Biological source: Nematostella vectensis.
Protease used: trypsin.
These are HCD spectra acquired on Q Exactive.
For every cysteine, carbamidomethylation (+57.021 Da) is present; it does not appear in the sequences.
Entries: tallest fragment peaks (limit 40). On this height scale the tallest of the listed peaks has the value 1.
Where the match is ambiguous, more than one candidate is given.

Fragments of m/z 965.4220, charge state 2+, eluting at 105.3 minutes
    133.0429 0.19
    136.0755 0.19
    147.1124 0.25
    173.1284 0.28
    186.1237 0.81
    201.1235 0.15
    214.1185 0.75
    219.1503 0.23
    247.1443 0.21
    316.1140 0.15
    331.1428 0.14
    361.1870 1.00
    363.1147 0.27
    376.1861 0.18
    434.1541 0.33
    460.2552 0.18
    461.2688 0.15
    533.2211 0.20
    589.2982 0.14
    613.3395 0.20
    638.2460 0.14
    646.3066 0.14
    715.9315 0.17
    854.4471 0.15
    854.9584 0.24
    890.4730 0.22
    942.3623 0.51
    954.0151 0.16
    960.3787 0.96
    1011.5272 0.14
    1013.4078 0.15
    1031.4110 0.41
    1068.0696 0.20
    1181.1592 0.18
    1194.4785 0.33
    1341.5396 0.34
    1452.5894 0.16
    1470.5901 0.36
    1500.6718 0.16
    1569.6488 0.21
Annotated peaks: y1 +K at 147.1124 | y7 at 960.3787 | y8 +A at 1031.4110 | y9 +Y at 1194.4785 | y10 +F at 1341.5396 | y11 +E at 1470.5901 | y12 +V at 1569.6488 | b2 +NV at 214.1185 | b3 +F at 361.1870 | b4 +V at 460.2552 | b5 +E at 589.2982 | y11-18 at 1452.5894 | a2 at 186.1237 | internal-VF-28 at 219.1503 | internal-VF at 247.1443 | internal-FVE at 376.1861 | Imm-C(cam) at 133.0429 | Imm-Y at 136.0755
Top hit: NVFVEFYAPW(ox)CGHCK
Confidence: weak, 40%
Could also be: NVFVEFYAP(ox)WCGHCK (very weak, 20%); NVFVEFYAPWCGH(ox)CK (very weak, 15%)